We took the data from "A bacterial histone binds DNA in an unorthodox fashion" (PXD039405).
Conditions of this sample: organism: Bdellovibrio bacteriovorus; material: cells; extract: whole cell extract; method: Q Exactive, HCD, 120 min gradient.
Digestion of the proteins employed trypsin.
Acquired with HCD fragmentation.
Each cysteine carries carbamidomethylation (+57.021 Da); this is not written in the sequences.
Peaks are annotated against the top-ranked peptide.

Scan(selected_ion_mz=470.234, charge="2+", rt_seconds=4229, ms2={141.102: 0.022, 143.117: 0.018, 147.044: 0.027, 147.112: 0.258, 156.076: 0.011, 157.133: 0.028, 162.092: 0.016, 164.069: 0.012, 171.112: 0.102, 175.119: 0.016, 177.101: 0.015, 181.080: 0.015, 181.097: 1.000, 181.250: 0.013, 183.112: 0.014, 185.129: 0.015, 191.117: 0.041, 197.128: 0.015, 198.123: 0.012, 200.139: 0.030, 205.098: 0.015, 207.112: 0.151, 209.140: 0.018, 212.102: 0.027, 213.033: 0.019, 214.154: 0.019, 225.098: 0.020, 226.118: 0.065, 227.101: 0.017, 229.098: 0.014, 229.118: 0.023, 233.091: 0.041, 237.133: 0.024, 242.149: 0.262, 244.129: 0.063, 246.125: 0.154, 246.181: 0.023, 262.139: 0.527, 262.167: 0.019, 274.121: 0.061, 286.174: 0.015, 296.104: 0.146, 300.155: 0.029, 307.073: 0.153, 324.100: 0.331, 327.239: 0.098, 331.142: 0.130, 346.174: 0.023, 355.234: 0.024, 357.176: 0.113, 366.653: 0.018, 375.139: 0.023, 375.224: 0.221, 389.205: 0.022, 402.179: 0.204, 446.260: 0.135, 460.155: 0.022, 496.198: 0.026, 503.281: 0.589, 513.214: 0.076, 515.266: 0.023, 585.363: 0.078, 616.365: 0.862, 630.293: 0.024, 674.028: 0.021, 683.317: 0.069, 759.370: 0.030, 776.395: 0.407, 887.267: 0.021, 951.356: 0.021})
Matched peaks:
- y1+, 147.112
- y2+, 262.139
- y3+, 375.224
- y4+, 446.260
- y5+, 503.281
- y6+, 616.365
- y7+, 776.395
- b2+, 324.100
- y2-H2O+, 244.129
- y7-NH3+, 759.370
- a2+, 296.104
- int. LG-CO, 143.117
- int. AI-CO, 157.133
- int. LG, 171.112
- int. AI, 185.129
- int. ID, 229.118
- int. LGA, 242.149
- int. CL-CO, 246.125
- int. CL, 274.121
- int. AID, 300.155
- int. CLG, 331.142
- int. LGAI, 355.234
- int. GAID, 357.176
- int. CLGA, 402.179
Candidate peptides: {"YCLGAIDK": "70%", "YCLGALDK": "25%"}
Mass alone cannot separate the I and L versions.